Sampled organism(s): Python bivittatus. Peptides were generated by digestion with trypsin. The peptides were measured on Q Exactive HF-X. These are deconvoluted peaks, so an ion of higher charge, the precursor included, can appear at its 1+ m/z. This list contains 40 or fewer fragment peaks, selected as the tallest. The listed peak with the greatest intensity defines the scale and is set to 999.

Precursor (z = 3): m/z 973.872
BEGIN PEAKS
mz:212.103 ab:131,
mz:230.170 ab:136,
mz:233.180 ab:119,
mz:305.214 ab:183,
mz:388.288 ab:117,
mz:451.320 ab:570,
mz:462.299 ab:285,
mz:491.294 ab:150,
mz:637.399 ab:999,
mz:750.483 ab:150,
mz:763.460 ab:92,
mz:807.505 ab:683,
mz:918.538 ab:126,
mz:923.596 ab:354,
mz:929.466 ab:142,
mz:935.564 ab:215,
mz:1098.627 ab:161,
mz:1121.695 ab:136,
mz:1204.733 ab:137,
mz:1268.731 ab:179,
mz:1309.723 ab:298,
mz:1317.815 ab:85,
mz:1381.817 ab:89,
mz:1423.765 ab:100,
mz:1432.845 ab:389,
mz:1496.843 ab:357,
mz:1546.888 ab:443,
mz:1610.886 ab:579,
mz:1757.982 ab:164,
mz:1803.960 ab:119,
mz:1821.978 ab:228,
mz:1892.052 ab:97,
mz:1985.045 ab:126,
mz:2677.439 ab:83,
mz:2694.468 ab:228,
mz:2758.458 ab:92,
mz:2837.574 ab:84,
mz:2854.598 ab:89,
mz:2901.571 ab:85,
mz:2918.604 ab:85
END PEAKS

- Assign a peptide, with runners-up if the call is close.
    [TMTpro]-WK[TMTpro]PTM[Oxidation]IDNPNYQGIWK[TMTpro]	0.95

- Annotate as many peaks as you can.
  212.103 (int(NP)); 305.214 (cleaved tag); 451.320 (y1+); 462.299 (b2++); 491.294 (b1+); 637.399 (y2+); 750.483 (y3+); 807.505 (y4+); 918.538 (y5-NH3+); 923.596 (b2+); 935.564 (y5+); 1098.627 (y6+); 1121.695 (b4+); 1204.733 (b5-CH4SO+); 1268.731 (b5+); 1309.723 (y8+); 1317.815 (b6-CH4SO+); 1381.817 (b6+); 1423.765 (y9+); 1432.845 (b7-CH4SO+); 1496.843 (b7+); 1546.888 (b8-CH4SO+); 1610.886 (b8+); 1757.982 (b10-CH4SO+); 1803.960 (b10-H2O+); 1821.978 (b10+); 1985.045 (b11+)

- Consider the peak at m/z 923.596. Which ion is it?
  m/z 923.596 is identified as b2+, representing the first 2 residues (WK), charge 1+.

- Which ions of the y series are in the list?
  y1, y2, y3, y4, y5, y6, y8 and y9.